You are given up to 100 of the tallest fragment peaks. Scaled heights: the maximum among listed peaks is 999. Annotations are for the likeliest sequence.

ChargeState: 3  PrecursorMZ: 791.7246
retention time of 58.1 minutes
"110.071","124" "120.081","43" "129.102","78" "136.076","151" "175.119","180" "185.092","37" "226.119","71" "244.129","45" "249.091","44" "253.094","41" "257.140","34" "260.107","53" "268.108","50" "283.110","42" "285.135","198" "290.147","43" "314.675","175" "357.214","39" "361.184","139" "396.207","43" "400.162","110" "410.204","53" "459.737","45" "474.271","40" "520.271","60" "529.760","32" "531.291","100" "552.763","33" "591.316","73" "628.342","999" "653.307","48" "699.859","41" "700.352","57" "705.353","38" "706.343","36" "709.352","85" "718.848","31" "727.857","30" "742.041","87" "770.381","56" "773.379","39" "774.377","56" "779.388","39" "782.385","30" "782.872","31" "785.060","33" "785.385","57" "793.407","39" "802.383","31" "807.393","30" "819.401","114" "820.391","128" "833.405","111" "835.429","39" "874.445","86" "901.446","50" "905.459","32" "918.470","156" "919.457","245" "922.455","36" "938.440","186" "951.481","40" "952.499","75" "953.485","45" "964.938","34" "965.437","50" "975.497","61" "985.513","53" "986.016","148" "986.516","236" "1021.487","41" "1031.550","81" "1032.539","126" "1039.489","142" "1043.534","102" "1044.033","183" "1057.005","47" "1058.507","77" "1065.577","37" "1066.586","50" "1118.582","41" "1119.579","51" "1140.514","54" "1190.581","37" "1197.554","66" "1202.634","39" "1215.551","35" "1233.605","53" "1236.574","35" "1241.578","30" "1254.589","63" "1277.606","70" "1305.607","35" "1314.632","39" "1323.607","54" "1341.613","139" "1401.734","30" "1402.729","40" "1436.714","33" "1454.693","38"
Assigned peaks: immonium Y = 136.076, y1 = 175.119, b2-H2O = 226.119, b2 = 244.129, internal-TM(+15.99) = 249.091, y5-H2O++ = 257.140, y2 = 290.147, y6++ = 314.675, b3 = 357.214, y3 = 361.184, y7++ = 396.207, b7++ = 410.204, b8++ = 459.737, y4 = 474.271, b4 = 520.271, y5 = 531.291, b5 = 591.316, y6 = 628.342, b6 = 705.353, b14-NH3++ = 709.352, y14-H2O++ = 718.848, y14++ = 727.857, y7-NH3 = 774.377, b15-H2O++ = 782.385, b15-NH3++ = 782.872, precursor-H2O+++ = 785.385, b7-NH3 = 802.383, b7 = 819.401, y8-CH4SO = 874.445, b8-NH3 = 901.446, b8 = 918.470, y8 = 938.440, y9-CH4SO = 975.497, y9-H2O = 1021.487, b9 = 1031.550, y9 = 1039.489, b10 = 1118.582, b10 isotope = 1119.579, y12-CH4SO = 1190.581, y11 = 1197.554, y12-H2O = 1236.574, y12 = 1254.589, y13-CH4SO = 1277.606, y13-H2O = 1323.607, y13 = 1341.613, y14 = 1454.693
Suggested sequence: KDLYANNVLSGGTTM(+15.99)YPGIADR selected as M+1
How sure: 90%
Mods: oxidation on M15; Elemental formula: C102H162N28O35S; Calculated mass: 2371.1478 Da; Matched intensity: 54%

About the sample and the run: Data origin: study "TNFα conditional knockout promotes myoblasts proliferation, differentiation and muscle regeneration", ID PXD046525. The sample was taken from Mus musculus. Experimental condition: material: primary myoblasts; genotype: floxed control (Tnf flox); time: 2 days differentiation; extract: nuclear protein fraction. Enzymatic digestion was performed using trypsin. Tandem mass spectra were obtained on Orbitrap Exploris 480 by means of HCD fragmentation.